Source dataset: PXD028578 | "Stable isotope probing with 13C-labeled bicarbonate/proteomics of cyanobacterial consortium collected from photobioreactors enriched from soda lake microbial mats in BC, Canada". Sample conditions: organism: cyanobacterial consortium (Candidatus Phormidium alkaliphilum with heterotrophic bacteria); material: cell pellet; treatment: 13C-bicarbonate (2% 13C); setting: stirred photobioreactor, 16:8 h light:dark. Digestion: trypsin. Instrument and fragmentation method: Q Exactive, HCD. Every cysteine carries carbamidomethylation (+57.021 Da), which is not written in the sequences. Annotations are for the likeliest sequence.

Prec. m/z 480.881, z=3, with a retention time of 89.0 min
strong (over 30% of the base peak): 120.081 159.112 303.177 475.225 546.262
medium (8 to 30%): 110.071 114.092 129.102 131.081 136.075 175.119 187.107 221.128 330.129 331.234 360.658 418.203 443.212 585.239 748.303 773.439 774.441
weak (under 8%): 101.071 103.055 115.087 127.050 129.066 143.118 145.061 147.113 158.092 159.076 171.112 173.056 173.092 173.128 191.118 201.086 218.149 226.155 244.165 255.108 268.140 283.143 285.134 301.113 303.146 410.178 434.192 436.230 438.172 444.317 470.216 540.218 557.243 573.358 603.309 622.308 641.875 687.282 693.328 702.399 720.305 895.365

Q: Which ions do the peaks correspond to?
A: 120.08 [immonium F]; 303.18 [y3]; 475.23 [y5]; 546.26 [y6]; 136.08 [immonium Y]; 175.12 [y1]; 585.24 [b5]; 748.30 [b6]; 110.07 [immonium H]; 418.20 [y4]; 895.37 [b7]; 158.09 [y1-NH3]; 101.07 [immonium Q]; 438.17 [b4]; 693.33 [y7]; 129.07 [int(AG)]; 557.24 [a5]; 301.11 [b3]; 720.31 [a6]; 173.06 [b2]; 410.18 [a4]; 145.06 [a2]; 470.22 [int(GQHF)]; 285.13 [int(HF)]

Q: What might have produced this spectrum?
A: DGQHFYFAGDGAR (near certain)
Likely co-fragmented peptide: SVAEEIIAK (2+), giving 147.11 [y1]; 187.11 [b2]; 218.15 [y2]; 331.23 [y3]; 444.32 [y4]; 573.36 [y5]; 702.40 [y6]; 773.44 [y7]